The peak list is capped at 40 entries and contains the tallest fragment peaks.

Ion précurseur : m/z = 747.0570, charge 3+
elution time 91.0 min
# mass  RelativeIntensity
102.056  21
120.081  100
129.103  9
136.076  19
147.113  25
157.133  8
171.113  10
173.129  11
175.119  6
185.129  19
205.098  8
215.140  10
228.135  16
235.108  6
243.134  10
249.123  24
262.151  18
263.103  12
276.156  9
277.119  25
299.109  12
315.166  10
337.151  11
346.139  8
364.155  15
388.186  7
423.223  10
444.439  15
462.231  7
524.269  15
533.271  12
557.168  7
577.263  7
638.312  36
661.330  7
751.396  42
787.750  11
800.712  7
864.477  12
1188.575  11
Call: FDTVNPTSSLALEILNTFEK (99%)
PTMs: none | Monoisotopic mass: 2238.1420 Da | Precursor mass error: +3.2 ppm | Explained intensity: 72% | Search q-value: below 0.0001 | Neutral mass: 2238.149 Da
Ion assignments: 147.11 y1, 276.16 y2, 423.22 y3, 524.27 y4, 638.31 y5, 751.40 y6, 864.48 y7, 263.10 b2, 364.16 b3, 577.26 b5, 129.10 y1-H2O, 346.14 b3-H2O, 235.11 a2, 157.13 internal LA-CO, 185.13 internal LA, 215.14 internal LE-CO, 228.14 internal LN, 243.13 internal LE, 249.12 internal TF, 277.12 internal FE, 315.17 internal TVN, 102.06 immonium E, 120.08 immonium F

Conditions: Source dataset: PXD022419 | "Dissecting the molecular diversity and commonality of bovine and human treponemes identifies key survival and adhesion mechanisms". Conditions of this sample: material: cell pellet. The proteins underwent trypsin digestion. These spectra were measured on Q Exactive.